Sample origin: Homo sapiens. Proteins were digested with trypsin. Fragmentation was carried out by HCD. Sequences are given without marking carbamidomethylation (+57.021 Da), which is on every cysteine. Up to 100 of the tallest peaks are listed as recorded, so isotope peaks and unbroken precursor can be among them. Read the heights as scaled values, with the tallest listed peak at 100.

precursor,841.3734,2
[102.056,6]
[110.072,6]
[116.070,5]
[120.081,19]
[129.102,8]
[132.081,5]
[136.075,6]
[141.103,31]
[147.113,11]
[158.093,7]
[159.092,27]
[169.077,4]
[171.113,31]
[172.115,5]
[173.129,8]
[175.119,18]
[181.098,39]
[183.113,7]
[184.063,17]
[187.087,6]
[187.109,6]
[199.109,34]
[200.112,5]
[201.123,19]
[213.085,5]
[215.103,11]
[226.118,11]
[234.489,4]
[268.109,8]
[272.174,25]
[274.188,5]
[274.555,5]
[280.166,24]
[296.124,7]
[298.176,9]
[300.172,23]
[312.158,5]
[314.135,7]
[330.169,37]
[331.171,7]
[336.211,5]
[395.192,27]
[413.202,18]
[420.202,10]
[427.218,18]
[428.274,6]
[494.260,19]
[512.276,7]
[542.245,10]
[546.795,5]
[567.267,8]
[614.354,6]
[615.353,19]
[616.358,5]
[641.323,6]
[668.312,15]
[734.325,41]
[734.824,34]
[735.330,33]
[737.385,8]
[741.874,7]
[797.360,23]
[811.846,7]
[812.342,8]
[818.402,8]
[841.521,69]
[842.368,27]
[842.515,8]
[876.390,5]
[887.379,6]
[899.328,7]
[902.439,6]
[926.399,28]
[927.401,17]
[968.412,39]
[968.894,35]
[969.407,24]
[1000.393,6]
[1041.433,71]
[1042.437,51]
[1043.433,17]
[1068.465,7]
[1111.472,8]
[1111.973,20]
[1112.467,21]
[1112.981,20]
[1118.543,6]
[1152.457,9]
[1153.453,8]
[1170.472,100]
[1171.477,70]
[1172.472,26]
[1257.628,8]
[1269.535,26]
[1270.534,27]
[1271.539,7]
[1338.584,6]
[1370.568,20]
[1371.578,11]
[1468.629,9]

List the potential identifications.
- VDPTVEN[Deamidated]EETFMNR (prob. 99%)

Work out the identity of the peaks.
175.119 = y1, 420.202 = y3, 567.267 = y4, 668.312 = y5, 797.360 = y6, 926.399 = y7, 1041.433 = y8, 1170.472 = y9, 1269.535 = y10, 1370.568 = y11, 734.325 = y12(2+), 215.103 = b2, 312.158 = b3, 413.202 = b4, 512.276 = b5, 641.323 = b6, 158.093 = y1-NH3, 1152.457 = y9-H2O, 395.192 = b4-H2O, 494.260 = b5-H2O, 187.109 = a2, 280.166 = int PTV-H2O, 296.124 = int DPT-H2O, 298.176 = int PTV, 314.135 = int DPT, 427.218 = int PTVE, 542.245 = int PTVEN[Deamidated], 102.056 = immonium E, 120.081 = immonium F, 734.824 = y12(2+) isotope, 735.330 = y12(2+) 2nd isotope, 927.401 = y7 isotope, 1042.437 = y8 isotope, 1043.433 = y8 2nd isotope, 1153.453 = y9-H2O isotope, 1171.477 = y9 isotope, 1172.472 = y9 2nd isotope, 1270.534 = y10 isotope, 1271.539 = y10 2nd isotope, 1371.578 = y11 isotope

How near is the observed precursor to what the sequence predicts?
The expected m/z is 841.3723, making the error +1.3 ppm.

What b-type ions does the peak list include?
b2, b3, b4, b5 and b6.